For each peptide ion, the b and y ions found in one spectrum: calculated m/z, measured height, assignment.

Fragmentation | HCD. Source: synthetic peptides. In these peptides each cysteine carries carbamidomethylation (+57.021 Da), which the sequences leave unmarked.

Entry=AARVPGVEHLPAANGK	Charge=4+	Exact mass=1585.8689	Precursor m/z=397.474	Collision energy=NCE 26
mass/charge,norm. int.,ion
143.081,4,b2
147.113,12,y1
150.095,1,b3^2+
199.629,1,b4^2+
204.134,9,y2
248.156,2,b5^2+
276.666,2,b6^2+
279.156,46,y6^2+
299.183,22,b3
318.177,10,y3
335.698,1,y7^2+
389.214,26,y4
390.722,2,b8^2+
397.216,33,y12^3+
398.251,34,b4
404.227,11,y8^2+
459.251,56,b9^2+
460.251,24,y5
468.749,7,y9^2+
482.272,10,y14^3+
505.951,25,y15^3+
515.793,20,b10^2+
518.283,6,y10^2+
546.793,33,y11^2+
552.325,15,b6
557.304,100,y6
595.320,15,y12^2+
599.838,9,b12^2+
651.394,6,b7
670.388,13,y7
780.436,37,b8
807.447,5,y8
//

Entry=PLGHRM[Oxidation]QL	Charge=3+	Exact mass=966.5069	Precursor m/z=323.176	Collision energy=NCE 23
mass/charge,norm. int.,ion
132.102,24,y1
211.144,16,b2
281.166,25,b5^2+
350.682,19,y5^2+
354.684,25,b6^2+
379.192,80,y6^2+
418.713,70,b7^2+
435.734,100,y7^2+
563.297,10,y4
757.377,9,y6
//

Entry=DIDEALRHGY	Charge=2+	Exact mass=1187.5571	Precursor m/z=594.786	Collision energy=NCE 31
mass/charge,norm. int.,ion
182.081,37,y1
229.118,61,b2
239.103,28,y2
323.177,1,y5^2+
344.145,39,b3
358.696,7,y6^2+
376.162,30,y3
407.209,1,b7^2+
423.217,27,y7^2+
473.188,13,b4
475.738,18,b8^2+
480.730,60,y8^2+
504.249,29,b9^2+
532.263,36,y4
537.272,26,y9^2+
544.225,10,b5
645.347,36,y5
716.384,47,y6
813.410,24,b7
845.426,33,y7
950.469,9,b8
960.453,100,y8
1007.490,2,b9
//

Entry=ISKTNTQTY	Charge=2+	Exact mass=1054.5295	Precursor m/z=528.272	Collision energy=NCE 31
mass/charge,norm. int.,ion
182.081,100,y1
201.123,18,b2
283.129,58,y2
323.182,3,b6^2+
329.218,3,b3
387.211,6,b7^2+
411.187,3,y3
430.266,5,b4
437.735,11,b8^2+
512.235,2,y4
544.309,4,b5
626.278,3,y5
645.357,8,b6
727.326,3,y6
773.415,14,b7
855.421,19,y7
874.463,12,b8
942.453,42,y8
//

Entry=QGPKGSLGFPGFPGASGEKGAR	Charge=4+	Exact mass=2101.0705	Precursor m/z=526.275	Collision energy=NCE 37
mass/charge,norm. int.,ion
175.119,3,y1
283.140,1,b3
303.178,5,y3
309.172,1,y6^2+
310.498,2,y10^3+
352.688,3,y7^2+
388.206,4,y8^2+
410.879,17,y13^3+
416.717,10,y9^2+
431.272,6,y4
465.244,100,y10^2+
538.778,10,y11^2+
555.289,1,b6
560.315,2,y5
567.289,7,y12^2+
615.815,13,y13^2+
617.337,7,y6
704.369,11,y7
725.394,12,b8
775.406,6,y8
832.427,18,y9
872.462,4,b9
929.480,31,y10
1133.570,3,y12
//

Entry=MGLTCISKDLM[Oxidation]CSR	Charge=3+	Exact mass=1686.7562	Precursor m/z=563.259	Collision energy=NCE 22
mass/charge,norm. int.,ion
189.069,15,b2
302.153,12,b3
341.654,1,y5^2+
403.201,5,b4
422.182,3,y3
463.215,5,y7^2+
503.738,3,b9^2+
506.731,12,y8^2+
560.280,1,b10^2+
569.217,5,y4
643.289,36,y10^2+
676.316,2,b6
682.301,2,y5
693.812,66,y11^2+
750.354,21,y12^2+
778.865,100,y13^2+
797.328,2,y6
1006.470,1,b9
//

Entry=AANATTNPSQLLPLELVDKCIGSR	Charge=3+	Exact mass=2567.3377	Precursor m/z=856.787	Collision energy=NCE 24
mass/charge,norm. int.,ion
143.081,3,b2
257.124,19,b3
328.162,18,b4
360.695,2,y6^2+
429.209,10,b5
530.257,3,b6
592.287,1,y5
644.300,7,b7
693.874,8,y12^2+
720.382,3,y6
750.416,5,y13^2+
806.958,4,y14^2+
835.409,2,y7
870.987,3,y15^2+
914.503,6,y16^2+
934.477,1,y8
963.030,100,y17^2+
1020.051,38,y18^2+
1047.562,2,y9
1070.575,46,y19^2+
1121.099,37,y20^2+
1156.618,9,y21^2+
1213.639,3,y22^2+
1386.741,10,y12
1499.825,1,y13
//